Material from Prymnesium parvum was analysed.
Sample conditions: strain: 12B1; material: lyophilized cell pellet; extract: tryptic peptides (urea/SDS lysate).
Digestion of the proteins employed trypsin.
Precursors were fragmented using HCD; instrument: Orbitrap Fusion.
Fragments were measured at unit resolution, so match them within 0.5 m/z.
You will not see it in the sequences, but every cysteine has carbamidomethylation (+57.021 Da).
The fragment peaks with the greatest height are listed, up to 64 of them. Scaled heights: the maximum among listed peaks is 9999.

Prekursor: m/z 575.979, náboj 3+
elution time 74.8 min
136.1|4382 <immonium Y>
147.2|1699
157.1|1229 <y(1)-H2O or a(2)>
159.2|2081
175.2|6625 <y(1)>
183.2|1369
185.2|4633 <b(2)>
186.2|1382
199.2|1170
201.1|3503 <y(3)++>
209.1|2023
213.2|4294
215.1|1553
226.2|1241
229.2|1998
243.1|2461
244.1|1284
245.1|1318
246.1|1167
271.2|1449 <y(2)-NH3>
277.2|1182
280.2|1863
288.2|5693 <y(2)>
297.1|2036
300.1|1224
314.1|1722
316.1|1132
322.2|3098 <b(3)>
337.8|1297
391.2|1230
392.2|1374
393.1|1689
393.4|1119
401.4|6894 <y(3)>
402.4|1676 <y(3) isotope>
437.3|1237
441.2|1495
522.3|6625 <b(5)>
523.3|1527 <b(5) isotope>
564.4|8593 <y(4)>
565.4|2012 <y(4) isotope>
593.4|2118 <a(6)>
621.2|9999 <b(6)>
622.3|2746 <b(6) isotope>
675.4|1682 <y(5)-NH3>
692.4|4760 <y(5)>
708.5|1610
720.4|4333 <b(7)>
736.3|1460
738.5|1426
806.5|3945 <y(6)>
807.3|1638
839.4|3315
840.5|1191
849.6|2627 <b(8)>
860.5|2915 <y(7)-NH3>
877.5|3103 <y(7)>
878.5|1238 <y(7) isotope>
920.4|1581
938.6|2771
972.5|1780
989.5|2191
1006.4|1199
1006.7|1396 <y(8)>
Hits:
- LAHAEVVEANQYLLR: near certain, 99%
Modified residues: none
Chemical formula: C77H124N22O23
Monoisotopic mass: 1724.9210 Da
Intensity explained: 61%
Bond coverage: 12 of 14
Source protein: Trichohyalin-plectin-homology domain-containing protein (AB1Y20_000225, A0AB34K8E8)
Neutral mass: 1724.915 Da